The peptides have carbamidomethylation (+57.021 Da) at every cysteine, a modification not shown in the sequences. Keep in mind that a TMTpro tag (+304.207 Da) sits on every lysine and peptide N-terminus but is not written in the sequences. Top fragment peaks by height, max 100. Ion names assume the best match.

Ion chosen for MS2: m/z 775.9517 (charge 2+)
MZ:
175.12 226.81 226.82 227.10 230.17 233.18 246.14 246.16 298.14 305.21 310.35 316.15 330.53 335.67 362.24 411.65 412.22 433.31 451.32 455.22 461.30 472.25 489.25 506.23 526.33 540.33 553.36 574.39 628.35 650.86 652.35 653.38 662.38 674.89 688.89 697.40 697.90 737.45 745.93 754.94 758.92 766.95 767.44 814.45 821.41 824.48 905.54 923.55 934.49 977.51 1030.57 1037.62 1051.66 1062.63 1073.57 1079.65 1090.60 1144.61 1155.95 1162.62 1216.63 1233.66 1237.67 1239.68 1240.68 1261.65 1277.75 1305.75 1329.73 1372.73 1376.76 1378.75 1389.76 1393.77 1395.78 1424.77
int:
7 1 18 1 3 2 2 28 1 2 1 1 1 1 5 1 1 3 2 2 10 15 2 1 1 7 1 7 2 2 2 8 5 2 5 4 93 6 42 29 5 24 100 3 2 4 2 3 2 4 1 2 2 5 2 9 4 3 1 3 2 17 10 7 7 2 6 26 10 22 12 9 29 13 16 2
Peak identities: precursor-NH3^2 at 767.44, y2 at 246.16, b9 at 1305.75, precursor-H2O^2 at 766.95, y4 at 472.25, b2 at 461.30, b7 at 1079.65, b9^2 at 653.38, b3 at 574.39, b7^2 at 540.33, y1 at 175.12, a9 at 1277.75, b4 at 737.45, b10^2 at 688.89, b1 at 362.24, b7-NH3 at 1062.63, y9 at 1090.60, y8 at 977.51, b5 at 824.48, y7 at 814.45, b6 at 923.55, a2 at 433.31, y9-NH3 at 1073.57, tag ion at 305.21, a7 at 1051.66, y5 at 628.35, y4-NH3 at 455.22, b6-H2O at 905.54, int(PEA) at 298.14, int(PE) at 227.10
First choice: GVLYSVRPEAR
Reliability: 99%
Alternative assignments: none close
Mods: only the fixed ones | Calculated mass: 1549.8901 Da | Share of listed intensity explained: 44% | Observed mass: 1549.889 Da | Stretches of unproven order: P8-E9

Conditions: Protease: trypsin. The instrument used was Orbitrap Fusion Lumos.